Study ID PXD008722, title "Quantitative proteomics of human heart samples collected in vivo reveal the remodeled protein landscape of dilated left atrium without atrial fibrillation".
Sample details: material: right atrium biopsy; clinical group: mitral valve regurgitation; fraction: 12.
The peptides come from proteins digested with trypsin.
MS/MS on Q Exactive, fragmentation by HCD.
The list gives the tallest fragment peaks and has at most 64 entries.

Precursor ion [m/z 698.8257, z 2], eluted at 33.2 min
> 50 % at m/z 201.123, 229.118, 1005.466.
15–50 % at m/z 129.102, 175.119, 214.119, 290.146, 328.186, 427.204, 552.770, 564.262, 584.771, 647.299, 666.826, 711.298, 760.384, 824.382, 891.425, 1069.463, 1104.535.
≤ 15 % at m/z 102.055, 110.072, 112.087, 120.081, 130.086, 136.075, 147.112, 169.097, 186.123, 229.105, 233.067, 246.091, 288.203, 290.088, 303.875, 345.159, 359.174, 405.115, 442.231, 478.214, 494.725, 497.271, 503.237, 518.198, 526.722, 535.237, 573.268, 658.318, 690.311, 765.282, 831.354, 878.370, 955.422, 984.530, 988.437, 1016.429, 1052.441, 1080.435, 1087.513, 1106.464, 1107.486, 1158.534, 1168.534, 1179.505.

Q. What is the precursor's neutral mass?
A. 1395.637 Da. Working: subtract the proton mass 1.00728 from the m/z, then multiply by 2.

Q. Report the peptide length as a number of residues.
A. Length: 11 residues.

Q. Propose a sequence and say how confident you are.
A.
  DIVNMLM(ox)HHDR, probability 99%

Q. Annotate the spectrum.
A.
Imm-H 110.07
Imm-R-NH3 112.09
y1 175.12
int. VN-CO 186.12
a2 201.12
int. VN 214.12
b2 229.12
int. NM 246.09
y2 290.15
b3 328.19
int. VNM 345.16
int. NML 359.17
y3 427.20
b4 442.23
y7(2+) 478.21
y8-CH4SO(2+) 503.24
y8-NH3(2+) 526.72
y8(2+) 535.24
y9-CH4SO(2+) 552.77
y4 564.26
b5 573.27
y9(2+) 584.77
y5-CH4SO 647.30
prec-CH4SO(2+) 666.83
prec-NH3(2+) 690.31
y5 711.30
y6-CH4SO 760.38
y6 824.38
y7-CH4SO 891.43
y7 955.42
y8-CH4SO 1005.47
y8-NH3 1052.44
y8 1069.46
y9-CH4SO 1104.54
b10-CH4SO 1158.53
y9 1168.53